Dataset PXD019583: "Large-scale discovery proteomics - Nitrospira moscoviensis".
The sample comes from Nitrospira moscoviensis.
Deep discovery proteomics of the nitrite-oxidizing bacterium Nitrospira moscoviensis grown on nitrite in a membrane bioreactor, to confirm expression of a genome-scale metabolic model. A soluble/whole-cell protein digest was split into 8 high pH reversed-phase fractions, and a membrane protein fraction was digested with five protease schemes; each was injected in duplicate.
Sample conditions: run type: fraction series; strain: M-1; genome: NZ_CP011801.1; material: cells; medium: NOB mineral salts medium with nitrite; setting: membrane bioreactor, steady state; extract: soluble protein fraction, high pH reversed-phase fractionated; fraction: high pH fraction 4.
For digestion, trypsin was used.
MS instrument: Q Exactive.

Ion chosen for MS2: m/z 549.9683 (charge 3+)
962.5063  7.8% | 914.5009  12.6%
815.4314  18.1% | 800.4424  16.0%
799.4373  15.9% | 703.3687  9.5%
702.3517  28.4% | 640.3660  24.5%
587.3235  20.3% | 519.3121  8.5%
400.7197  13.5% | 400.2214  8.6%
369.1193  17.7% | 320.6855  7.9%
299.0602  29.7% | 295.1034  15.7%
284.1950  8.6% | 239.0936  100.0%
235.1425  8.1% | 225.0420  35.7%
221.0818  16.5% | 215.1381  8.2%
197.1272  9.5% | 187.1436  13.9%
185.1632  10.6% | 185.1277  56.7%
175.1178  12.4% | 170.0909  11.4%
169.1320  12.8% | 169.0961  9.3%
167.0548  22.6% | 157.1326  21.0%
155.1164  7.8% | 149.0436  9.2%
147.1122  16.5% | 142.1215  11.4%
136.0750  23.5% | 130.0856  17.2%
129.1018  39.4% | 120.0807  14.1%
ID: LTEFKENPAVSVSVK
Conf.: about even, 60%
Close rivals: nothing close
Ions assigned: y1-H2O 129.1018 | y1-NH3 130.0856 | y1 147.1122 | immonium F 120.0807 | a2 187.1436 | b2-H2O 197.1272 | y5 519.3121 | b2 215.1381
Likely also present: IAVIDGQLNR [z=2] - y1 175.1178 | b2 185.1277 | b3 284.1950 | y5 587.3235 | y6 702.3517 | y7 815.4314 | y8 914.5009